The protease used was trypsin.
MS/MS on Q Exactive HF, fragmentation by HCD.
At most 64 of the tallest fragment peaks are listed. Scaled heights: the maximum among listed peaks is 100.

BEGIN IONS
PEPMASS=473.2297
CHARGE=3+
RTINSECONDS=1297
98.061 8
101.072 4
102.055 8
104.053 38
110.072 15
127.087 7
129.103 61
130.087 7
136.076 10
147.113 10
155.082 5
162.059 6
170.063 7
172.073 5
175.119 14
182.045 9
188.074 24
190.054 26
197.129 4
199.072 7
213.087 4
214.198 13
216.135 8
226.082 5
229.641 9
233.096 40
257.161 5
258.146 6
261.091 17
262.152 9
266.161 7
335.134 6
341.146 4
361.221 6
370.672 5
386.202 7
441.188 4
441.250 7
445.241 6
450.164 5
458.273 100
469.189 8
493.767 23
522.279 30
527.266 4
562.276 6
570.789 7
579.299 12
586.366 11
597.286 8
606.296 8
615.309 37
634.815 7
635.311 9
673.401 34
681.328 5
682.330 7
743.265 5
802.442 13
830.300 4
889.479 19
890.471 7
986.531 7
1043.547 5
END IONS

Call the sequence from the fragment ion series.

The precursor m/z of 473.2297 at charge 3+ translates to a neutral mass of 1416.667 Da.

y ladder as read from the C-terminus, with water plus a proton (19.018) as the base:
y1 175.119: +156.101 = R
y2 262.152: +87.033 = S
y3 361.221: +99.069 = V
y4 458.273: +97.052 = P
y5 586.366: +128.093 = K
y6 673.401: +87.035 = S
y7 802.442: +129.041 = E
y8 889.479: +87.037 = S
y9 986.531: +97.052 = P
y10 1043.547: +57.016 = G
Beyond the last y ion, up to the whole peptide (MH+): 374.13 = a stretch of undetermined residues

Reading, N- to C-terminus: <374.13>GPSESKPVSR (unresolved stretches are given as masses).

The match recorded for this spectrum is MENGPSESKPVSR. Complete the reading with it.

The gap of 374.13 is MEN, calculated 374.126.
Calculated mass 1416.667 Da; observed 1416.667 Da.

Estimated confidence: 0.99
Matched peaks: 175.119 -> y1 +R, 262.152 -> y2 +S, 361.221 -> y3 +V, 458.273 -> y4 +P, 229.641 -> y4^2, 586.366 -> y5 +K, 673.401 -> y6 +S, 802.442 -> y7 +E, 889.479 -> y8 +S, 445.241 -> y8^2, 986.531 -> y9 +P, 493.767 -> y9^2, 1043.547 -> y10 +G, 522.279 -> y10^2, 579.299 -> y11^2 +N, 261.091 -> b2 +ME, 441.250 -> y4-NH3, 570.789 -> y11-NH3^2, 634.815 -> y12-H2O^2, 635.311 -> y12-NH3^2, 233.096 -> a2, 127.087 -> internal-GP-CO, 155.082 -> internal-GP, 172.073 -> internal-NG, 197.129 -> internal-PV, 216.135 -> internal-SK, 102.055 -> Imm-E, 104.053 -> Imm-M